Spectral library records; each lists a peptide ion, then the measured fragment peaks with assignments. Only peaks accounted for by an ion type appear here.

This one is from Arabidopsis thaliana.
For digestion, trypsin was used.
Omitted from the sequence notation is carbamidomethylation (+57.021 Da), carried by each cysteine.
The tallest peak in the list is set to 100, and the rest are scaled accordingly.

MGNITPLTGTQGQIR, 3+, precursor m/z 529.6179
[175.117,29] = y1
[271.170,18] = y2-NH3
[288.204,26] = y2
[303.111,56] = b3
[473.287,100] = y4
[500.210,23] = b5-NH3
[517.241,19] = b5
[584.321,34] = y5-NH3
[601.335,62] = y5
[614.289,25] = b6
[702.378,44] = y6
[741.392,63] = y7-H2O
[759.417,87] = y7
[842.446,18] = y8-H2O
[860.455,69] = y8
[1052.600,37] = y10-H2O
[1053.570,18] = y10-NH3
Probability: 99%

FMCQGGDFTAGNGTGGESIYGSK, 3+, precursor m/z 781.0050
[120.078,54] = immonium F
[129.101,19] = y1-H2O
[130.085,10] = y1-NH3
[136.074,8] = immonium Y
[216.135,8] = y2-H2O
[234.142,12] = y2
[251.117,63] = a2
[279.116,14] = b2
[289.097,39] = CQ internal
[291.165,65] = y3
[292.077,8] = MC internal
[358.136,19] = QGGD internal
[439.145,23] = b3
[454.230,100] = y4
[567.309,9] = y5
[654.348,38] = y6
[783.388,9] = y7
[796.289,25] = b7
[840.411,26] = y8
[897.422,48] = y9
[943.356,8] = b8
[998.493,17] = y10
[1279.599,10] = y14-H2O
Probability: 99%